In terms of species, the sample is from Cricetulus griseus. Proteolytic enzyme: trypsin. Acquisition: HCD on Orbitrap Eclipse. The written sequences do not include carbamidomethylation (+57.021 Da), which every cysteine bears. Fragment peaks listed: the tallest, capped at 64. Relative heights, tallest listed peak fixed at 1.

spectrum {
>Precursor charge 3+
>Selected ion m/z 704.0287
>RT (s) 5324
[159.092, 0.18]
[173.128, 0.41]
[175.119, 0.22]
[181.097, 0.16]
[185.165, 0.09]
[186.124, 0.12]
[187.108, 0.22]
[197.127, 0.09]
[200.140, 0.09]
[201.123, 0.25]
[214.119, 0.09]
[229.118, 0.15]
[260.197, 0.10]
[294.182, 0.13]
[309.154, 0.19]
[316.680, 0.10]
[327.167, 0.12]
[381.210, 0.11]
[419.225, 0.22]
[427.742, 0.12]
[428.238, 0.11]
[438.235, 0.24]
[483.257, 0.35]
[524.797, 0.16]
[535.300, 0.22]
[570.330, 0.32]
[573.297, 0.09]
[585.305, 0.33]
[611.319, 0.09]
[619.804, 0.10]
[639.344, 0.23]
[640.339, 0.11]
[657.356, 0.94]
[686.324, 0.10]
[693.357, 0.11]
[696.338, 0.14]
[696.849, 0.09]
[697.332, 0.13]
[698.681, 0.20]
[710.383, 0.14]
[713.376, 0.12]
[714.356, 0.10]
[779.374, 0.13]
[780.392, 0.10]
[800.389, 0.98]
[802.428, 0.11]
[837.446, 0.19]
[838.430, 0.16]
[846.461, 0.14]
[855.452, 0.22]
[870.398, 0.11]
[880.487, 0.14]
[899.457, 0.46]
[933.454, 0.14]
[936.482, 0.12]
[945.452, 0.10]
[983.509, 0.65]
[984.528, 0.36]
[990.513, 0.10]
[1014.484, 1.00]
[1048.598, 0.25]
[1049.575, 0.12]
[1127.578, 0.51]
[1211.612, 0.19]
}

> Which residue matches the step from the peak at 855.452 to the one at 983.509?
Spacing 128.057 -> glutamine (Q), residue mass 128.059.

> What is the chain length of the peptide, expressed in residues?
Its length is 20 residues.

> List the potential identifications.
KLGGDVSPTQIDVSQFGSFK
Chance of being right: 0.99

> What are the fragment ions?
1014.48 (y9), 800.39 (y7), 657.36 (b7), 983.51 (b10), 1127.58 (y10), 899.46 (y8), 483.26 (b10-H2O²⁺), 585.31 (y5), 570.33 (b6), 201.12 (int. ID-CO), 438.24 (y4), 639.34 (b7-H2O), 855.45 (b9), 187.11 (int. VS), 419.23 (b9-H2O²⁺), 309.15 (int. PTQ-H2O), 1211.61 (b12), 837.45 (b9-H2O), 838.43 (b9-NH3), 229.12 (int. ID), 696.34 (y6-NH3), 294.18 (y2), 327.17 (int. PTQ), 713.38 (y6), 381.21 (y3), 640.34 (b7-NH3), 428.24 (b9²⁺), 619.80 (y11-NH3²⁺)

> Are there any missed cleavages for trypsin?
1, C-terminal to K1.

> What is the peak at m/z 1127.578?
m/z 1127.578: y10, the last 10 residues (IDVSQFGSFK), charge 1+.

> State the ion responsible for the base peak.
The annotation at m/z 1014.484 is y9, which stands for the last 9 residues (DVSQFGSFK), charge 1+.

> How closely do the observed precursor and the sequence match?
The error is -4.7 ppm relative to the theoretical m/z of 704.0320.